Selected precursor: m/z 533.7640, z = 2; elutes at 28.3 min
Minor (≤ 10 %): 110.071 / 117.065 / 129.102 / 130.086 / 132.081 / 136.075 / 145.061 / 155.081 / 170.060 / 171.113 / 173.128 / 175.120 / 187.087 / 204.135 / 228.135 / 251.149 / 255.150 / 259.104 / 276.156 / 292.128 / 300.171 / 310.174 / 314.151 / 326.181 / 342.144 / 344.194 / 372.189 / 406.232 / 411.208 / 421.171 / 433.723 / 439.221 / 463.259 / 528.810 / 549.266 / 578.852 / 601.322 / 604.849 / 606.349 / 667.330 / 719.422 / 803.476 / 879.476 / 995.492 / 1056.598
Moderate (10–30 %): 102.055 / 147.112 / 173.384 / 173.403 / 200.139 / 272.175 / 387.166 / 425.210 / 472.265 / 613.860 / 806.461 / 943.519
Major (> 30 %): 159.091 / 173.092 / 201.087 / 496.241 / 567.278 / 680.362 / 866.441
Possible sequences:
- AQ[+0.9840]WIAGYQ[+0.9840]K, 0.99
Molecular formula: C50H71N11O15; Monoisotopic mass: 1065.5131 Da; Error: +0.3 ppm; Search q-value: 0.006; Protein match: Heme-binding protein A (hbpA, A0A0D8FTQ9); Protein positions: 456-464; Organism: Ferrimicrobium acidiphilum; Stretches of unproven order: none
Annotation:
567.28: y_5
866.44: y_7
159.09: imm(W)
680.36: y_6
173.09: a_2
496.24: y_4
201.09: b_2
272.18: int. WI-28
425.21: y_7-17(2+)
387.17: b_3
147.11: y_1
129.10: y_1-18
276.16: y_2
421.17: int. AGYQ[+0.9840]
439.22: y_3
300.17: int. WI
130.09: y_1-17
136.08: imm(Y)
433.72: y_7(2+)
292.13: int. AGY
995.49: y_8

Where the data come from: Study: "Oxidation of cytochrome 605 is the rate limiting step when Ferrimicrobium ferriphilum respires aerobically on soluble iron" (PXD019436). Organism of origin: Ferrimicrobium acidiphilum DSM 19497. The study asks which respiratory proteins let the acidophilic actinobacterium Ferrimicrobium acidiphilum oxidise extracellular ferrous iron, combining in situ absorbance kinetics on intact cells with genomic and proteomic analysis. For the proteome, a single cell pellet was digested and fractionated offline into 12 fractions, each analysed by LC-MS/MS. The sample: run type: fraction series; strain: DSM 19497; material: cells; fraction: basic reverse phase fraction 06. Protease: trypsin. Instrument: Orbitrap Fusion, HCD.